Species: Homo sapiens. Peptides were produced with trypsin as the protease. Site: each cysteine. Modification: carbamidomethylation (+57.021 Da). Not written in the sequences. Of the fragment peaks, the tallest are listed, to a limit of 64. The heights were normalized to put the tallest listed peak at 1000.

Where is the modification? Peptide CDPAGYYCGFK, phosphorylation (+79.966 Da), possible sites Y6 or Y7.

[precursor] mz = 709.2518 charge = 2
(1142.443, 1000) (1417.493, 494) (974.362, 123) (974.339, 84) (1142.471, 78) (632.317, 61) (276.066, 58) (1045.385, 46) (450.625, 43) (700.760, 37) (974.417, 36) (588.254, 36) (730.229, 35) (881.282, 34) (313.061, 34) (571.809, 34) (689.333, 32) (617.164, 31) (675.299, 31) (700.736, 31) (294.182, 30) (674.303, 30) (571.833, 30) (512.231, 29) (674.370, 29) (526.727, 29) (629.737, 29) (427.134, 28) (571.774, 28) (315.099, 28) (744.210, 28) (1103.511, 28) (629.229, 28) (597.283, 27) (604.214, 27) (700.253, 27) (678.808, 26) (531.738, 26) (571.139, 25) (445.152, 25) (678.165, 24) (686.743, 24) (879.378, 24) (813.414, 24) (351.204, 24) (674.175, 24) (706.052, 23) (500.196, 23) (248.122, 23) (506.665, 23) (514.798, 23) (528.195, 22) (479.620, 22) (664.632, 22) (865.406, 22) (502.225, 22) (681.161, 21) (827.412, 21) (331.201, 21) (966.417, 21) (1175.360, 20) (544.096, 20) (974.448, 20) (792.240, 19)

It sits on Y6: CDPAGY[Phospho]YCGFK. Ion evidence (y5 at 674.303 and b6 at 744.210) fits Y6, not Y7.

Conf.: 99%
Explained peaks: 294.18 is y2 +FK, 351.20 is y3 +G, 674.30 is y5 +YC, 974.34 is y7 +GY[Phospho], 1045.39 is y8 +A, 1142.44 is y9 +P, 629.23 is y10++ +D, 276.07 is b2 +CD, 744.21 is b6, 700.25 is precursor-H2O++, 700.74 is precursor-NH3++, 1417.49 is precursor, 528.20 is int. YCGF, 792.24 is int. PAGY[Phospho]YC, 700.76 is precursor-H2O++ isotope